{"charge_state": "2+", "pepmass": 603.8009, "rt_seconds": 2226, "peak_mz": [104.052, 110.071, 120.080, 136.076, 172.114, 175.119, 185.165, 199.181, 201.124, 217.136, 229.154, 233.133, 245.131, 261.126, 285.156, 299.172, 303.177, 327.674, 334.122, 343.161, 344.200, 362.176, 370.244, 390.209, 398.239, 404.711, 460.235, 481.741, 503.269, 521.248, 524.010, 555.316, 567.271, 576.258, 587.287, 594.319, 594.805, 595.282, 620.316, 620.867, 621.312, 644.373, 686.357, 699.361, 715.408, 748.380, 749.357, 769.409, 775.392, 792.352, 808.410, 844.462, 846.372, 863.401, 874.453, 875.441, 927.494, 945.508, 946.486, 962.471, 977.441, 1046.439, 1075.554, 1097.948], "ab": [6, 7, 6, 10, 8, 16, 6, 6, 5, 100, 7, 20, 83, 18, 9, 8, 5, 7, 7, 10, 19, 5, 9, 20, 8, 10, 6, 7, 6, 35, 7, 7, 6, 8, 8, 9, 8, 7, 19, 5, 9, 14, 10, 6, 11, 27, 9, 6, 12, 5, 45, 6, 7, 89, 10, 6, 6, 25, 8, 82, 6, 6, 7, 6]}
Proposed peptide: MLVDQVMSQR (prob. 0.99)
Modified residues: none | Elemental formula: C49H87N15O16S2 | Explained intensity: 57% | Observed mass: 1205.587 Da | Order taken from the database: none
Peak annotations: {"104.05": "imm(M)", "175.12": "y1", "217.14": "a2", "245.13": "b2", "303.18": "y2", "343.16": "internal VDQ", "344.20": "b3", "390.21": "y3", "481.74": "y8^2", "521.25": "y4", "587.29": "b5", "595.28": "precursor-NH3^2", "620.32": "y5", "686.36": "b6", "748.38": "y6", "846.37": "y7-NH3", "863.40": "y7", "962.47": "y8", "1075.55": "y9"}

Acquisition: Recorded for this sample: run type: standard. Fragmentation mode: HCD. Material: synthetic peptides.